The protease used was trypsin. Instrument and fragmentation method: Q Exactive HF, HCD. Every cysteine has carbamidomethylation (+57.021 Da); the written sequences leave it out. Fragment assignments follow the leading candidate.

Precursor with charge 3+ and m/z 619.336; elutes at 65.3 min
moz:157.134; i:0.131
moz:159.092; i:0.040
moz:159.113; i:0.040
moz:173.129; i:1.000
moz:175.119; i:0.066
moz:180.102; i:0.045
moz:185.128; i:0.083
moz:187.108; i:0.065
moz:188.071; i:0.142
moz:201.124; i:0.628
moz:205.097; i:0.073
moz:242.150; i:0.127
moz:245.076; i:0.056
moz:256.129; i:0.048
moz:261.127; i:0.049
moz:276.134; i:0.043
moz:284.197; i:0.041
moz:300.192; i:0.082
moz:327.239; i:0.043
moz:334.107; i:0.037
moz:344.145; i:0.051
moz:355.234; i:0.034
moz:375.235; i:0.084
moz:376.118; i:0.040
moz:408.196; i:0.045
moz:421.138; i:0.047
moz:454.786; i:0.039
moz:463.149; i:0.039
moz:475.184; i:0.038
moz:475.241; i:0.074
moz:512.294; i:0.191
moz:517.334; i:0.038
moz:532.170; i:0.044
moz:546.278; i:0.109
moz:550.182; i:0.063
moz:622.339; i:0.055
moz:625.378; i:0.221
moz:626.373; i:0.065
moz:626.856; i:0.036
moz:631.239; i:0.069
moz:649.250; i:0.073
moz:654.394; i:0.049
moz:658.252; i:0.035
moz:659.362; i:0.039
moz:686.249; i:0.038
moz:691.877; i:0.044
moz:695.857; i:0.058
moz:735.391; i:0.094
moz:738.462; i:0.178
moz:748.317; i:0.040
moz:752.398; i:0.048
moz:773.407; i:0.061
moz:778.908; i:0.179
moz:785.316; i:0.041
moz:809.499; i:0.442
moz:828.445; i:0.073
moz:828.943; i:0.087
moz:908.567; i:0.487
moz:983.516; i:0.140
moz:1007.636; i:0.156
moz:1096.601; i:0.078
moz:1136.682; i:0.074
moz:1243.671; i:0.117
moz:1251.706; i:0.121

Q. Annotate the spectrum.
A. int. AI-CO at 157.134, int. VS-CO at 159.113, a2 at 173.129, y1 at 175.119, int. AI at 185.128, int. VS at 187.108, b2 at 201.124, int. DE at 245.076, int. VAI at 284.197, b3 at 300.192, int. SMD at 334.107, int. DEV at 344.145, y3 at 375.235, int. MDE at 376.118, int. SSMD at 421.138, y8^2 at 454.786, int. SMDE at 463.149, int. MDEV at 475.184, y4 at 512.294, y5 at 625.378, y12^2 at 691.877, y13^2 at 735.391, y6 at 738.462, y14^2 at 778.908, y7 at 809.499, y15^2 at 828.445, y15^2+i at 828.943, y8 at 908.567, y9 at 1007.636, y10 at 1136.682, y11 at 1251.706

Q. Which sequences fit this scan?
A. SLVSSMDEVVAILHTVR
Reliability: 99%

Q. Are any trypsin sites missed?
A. There are none.

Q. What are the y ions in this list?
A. y1, y3, y4, y5, y6, y7, y8, y9, y10, y11, y12, y13, y14 and y15.

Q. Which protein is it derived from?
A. Alpha-E domain-containing protein (H16_A1181, Q0KCE9), residues 241 to 257.

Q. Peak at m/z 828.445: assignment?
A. Peak m/z 828.445 -> y15^2: the last 15 residues (VSSMDEVVAILHTVR), charge 2+.